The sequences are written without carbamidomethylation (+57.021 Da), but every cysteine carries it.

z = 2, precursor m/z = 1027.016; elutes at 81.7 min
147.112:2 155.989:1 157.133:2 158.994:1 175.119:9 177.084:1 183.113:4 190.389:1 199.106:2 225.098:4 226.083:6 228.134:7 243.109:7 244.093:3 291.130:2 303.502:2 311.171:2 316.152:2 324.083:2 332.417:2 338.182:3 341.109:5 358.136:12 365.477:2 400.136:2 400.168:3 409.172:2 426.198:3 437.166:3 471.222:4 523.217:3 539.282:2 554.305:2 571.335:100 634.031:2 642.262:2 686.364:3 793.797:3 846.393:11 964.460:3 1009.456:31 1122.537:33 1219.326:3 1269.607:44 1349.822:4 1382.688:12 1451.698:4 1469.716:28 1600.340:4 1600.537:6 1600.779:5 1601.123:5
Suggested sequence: INQDLSLFLYCDPLWR - 99%
PTMs: only the fixed ones; Formula: C95H141N23O26S; Theoretical neutral mass: 2052.0139 Da; Explained intensity: 75%; Residues the ladder does not order: I1-N2, Q3-D4, P13-W15
Labelled peaks: 175.119 (y(1)) | 228.134 (b(2)) | 243.109 (int(NQ)) | 244.093 (int(QD)) | 316.152 (int(DLS)) | 338.182 (b(3)-H2O) | 358.136 (int(NQD)) | 471.222 (b(4)) | 554.305 (y(4)-NH3) | 571.335 (y(4)) | 686.364 (y(5)) | 846.393 (y(6)) | 1009.456 (y(7)) | 1122.537 (y(8)) | 1269.607 (y(9)) | 1382.688 (y(10)) | 1469.716 (y(11))

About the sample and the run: Species of origin: Schistosoma mansoni. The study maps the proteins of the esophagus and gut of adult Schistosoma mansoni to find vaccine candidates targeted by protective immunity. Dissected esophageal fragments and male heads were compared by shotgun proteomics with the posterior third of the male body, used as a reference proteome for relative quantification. Digest: trypsin.